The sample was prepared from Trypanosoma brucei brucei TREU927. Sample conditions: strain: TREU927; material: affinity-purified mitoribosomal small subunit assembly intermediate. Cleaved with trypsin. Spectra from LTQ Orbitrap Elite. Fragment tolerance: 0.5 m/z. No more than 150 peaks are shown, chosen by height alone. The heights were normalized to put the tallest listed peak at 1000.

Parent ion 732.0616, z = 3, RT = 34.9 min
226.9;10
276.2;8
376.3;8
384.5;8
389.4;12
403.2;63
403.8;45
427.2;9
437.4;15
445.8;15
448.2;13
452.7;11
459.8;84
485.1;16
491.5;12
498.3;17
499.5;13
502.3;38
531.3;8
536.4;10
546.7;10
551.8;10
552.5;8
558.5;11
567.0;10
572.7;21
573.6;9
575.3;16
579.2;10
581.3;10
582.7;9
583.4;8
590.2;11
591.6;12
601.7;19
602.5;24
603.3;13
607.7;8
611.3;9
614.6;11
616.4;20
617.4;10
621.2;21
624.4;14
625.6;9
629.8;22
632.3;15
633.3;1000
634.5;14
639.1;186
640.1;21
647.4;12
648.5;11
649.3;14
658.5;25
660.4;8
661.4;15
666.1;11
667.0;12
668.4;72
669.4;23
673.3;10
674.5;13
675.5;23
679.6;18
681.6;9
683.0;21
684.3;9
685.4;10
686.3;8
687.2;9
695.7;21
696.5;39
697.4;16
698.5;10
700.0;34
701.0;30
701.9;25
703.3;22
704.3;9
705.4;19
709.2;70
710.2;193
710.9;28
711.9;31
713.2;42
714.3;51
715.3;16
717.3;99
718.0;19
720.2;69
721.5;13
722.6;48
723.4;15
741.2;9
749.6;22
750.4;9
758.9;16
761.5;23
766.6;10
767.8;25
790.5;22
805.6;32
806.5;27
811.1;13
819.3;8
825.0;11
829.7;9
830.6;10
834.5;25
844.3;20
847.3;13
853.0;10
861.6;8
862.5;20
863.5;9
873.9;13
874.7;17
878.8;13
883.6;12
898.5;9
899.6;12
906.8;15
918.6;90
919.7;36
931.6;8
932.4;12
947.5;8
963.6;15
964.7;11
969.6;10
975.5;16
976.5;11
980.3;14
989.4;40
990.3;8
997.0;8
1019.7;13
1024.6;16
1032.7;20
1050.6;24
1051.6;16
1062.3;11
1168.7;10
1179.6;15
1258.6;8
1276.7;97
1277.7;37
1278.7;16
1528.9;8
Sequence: RPLSTLHLPESTTTIVDDAK (almost certain)
PTMs: none | Molecular formula: C95H160N26O33 | Precursor error: -0.5 ppm | Share of listed intensity explained: 23% | Bond coverage: 7 of 19 | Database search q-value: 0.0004 | Protein: ATP-dependent chaperone, putative (Tb10.6k15.0980, Q38A33) | Residues: 292-311 | Species: Trypanosoma brucei | Observed mass: 2193.163 Da
Assigned peaks: {"403.2": "b7(2+)", "459.8": "b8(2+)", "629.8": "y12-18(2+)", "639.1": "y12(2+)", "668.4": "b6", "669.4": "b6+i", "695.7": "y13(2+)", "717.3": "b13(2+)", "761.5": "y7", "767.8": "b14(2+)", "805.6": "b7", "918.6": "b8", "919.7": "b8+i", "989.4": "b18(2+)", "1050.6": "y10", "1051.6": "y10+i", "1276.7": "y12", "1277.7": "y12+i"}